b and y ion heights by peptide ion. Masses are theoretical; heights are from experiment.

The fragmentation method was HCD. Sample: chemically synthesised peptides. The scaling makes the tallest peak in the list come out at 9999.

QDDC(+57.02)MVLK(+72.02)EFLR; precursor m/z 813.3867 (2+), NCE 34
175.119 <2639> [y(1)+]  244.093 <929> [b(2)+]  288.203 <779> [y(2)+]  359.120 <2654> [b(3)+]  435.271 <1814> [y(3)+]  439.261 <551> [y(6)++]  564.314 <3073> [y(4)+]  764.430 <5029> [y(5)+]  877.514 <9999> [y(6)+]  976.583 <6967> [y(7)+]
1107.623 <3047> [y(8)+]

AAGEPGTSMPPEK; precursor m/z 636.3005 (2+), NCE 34
143.081 <1882> [b(2)+]  147.113 <9999> [y(1)+]  200.103 <1249> [b(3)+]  470.261 <4511> [y(4)+]  472.231 <2558> [y(9)++]  601.301 <798> [y(5)+]  789.381 <881> [y(7)+]  846.403 <757> [y(8)+]  943.455 <3752> [y(9)+]  1125.488 <1135> [b(12)+]

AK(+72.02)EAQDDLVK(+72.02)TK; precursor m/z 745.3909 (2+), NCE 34
147.113 <716> [y(1)+]  248.160 <1885> [y(2)+]  272.160 <9999> [b(2)+]  358.167 <912> [b(6)++]  401.203 <4992> [b(3)+]  448.277 <7104> [y(3)+]  472.240 <875> [b(4)+]  547.345 <1974> [y(4)+]  660.429 <1965> [y(5)+]  709.872 <373> [y(11)++]
775.456 <1498> [y(6)+]  890.483 <3381> [y(7)+]  1018.542 <1960> [y(8)+]  1089.579 <6425> [y(9)+]  1218.621 <6694> [y(10)+]

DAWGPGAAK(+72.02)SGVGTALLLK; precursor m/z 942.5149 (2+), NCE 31
147.113 <3576> [y(1)+]  260.197 <3410> [y(2)+]  373.151 <1338> [b(3)+]  373.281 <3134> [y(3)+]  430.172 <2973> [b(4)+]  486.365 <2237> [y(4)+]  527.225 <510> [b(5)+]  557.402 <539> [y(5)+]  579.858 <216> [y(11)++]  584.246 <499> [b(6)+]
613.794 <100> [b(13)++]  615.377 <388> [y(12)++]  650.895 <307> [y(13)++]  655.283 <1494> [b(7)+]  658.450 <864> [y(6)+]  664.318 <114> [b(14)++]  715.471 <3762> [y(7)+]  726.321 <1570> [b(8)+]  727.932 <9999> [y(15)++]  756.443 <4028> [y(16)++]
814.540 <635> [y(8)+]  849.483 <1778> [y(17)++]  871.561 <4069> [y(9)+]  926.437 <461> [b(9)+]  958.593 <8822> [y(10)+]  1013.469 <137> [b(10)+]  1070.490 <314> [b(11)+]  1158.709 <6010> [y(11)+]  1169.559 <447> [b(12)+]  1226.580 <45> [b(13)+]
1229.746 <5537> [y(12)+]  1300.783 <1849> [y(13)+]  1357.805 <1617> [y(14)+]  1398.665 <132> [b(15)+]  1454.858 <3191> [y(15)+]  1511.879 <1965> [y(16)+]  1697.958 <80> [y(17)+]

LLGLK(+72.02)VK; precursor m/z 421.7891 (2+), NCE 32
147.113 <485> [y(1)+]  227.175 <1798> [b(2)+]  246.181 <668> [y(2)+]  284.197 <432> [b(3)+]  299.202 <8> [b(5)++]  308.705 <13> [y(5)++]  365.247 <441> [y(6)++]  397.281 <9> [b(4)+]  446.297 <1110> [y(3)+]  559.381 <414> [y(4)+]
616.403 <9999> [y(5)+]  729.487 <2651> [y(6)+]

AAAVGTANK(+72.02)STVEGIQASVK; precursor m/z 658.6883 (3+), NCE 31
143.081 <4580> [b(2)+]  147.113 <2209> [y(1)+]  214.119 <5815> [b(3)+]  246.181 <439> [y(2)+]  313.187 <2431> [b(4)+]  333.213 <1028> [y(3)+]  404.250 <1705> [y(4)+]  428.730 <482> [b(9)++]  471.256 <1069> [b(6)+]  532.309 <2326> [y(5)+]
542.293 <627> [b(7)+]  559.806 <254> [y(11)++]  645.393 <682> [y(6)+]  656.336 <92> [b(8)+]  659.864 <9999> [y(12)++]  665.336 <33> [b(14)++]  702.414 <3364> [y(7)+]  752.404 <633> [y(14)++]  831.439 <7270> [y(16)++]  831.457 <7270> [y(8)+]
856.452 <1700> [b(9)+]  880.973 <112> [y(17)++]  914.476 <281> [b(19)++]  930.525 <1485> [y(9)+]  943.484 <1885> [b(10)+]  1031.573 <1341> [y(10)+]  1044.532 <690> [b(11)+]  1118.605 <1427> [y(11)+]  1143.600 <44> [b(12)+]  1272.643 <78> [b(13)+]
1318.721 <80> [y(12)+]  1329.664 <40> [b(14)+]  1432.764 <105> [y(13)+]  1503.801 <88> [y(14)+]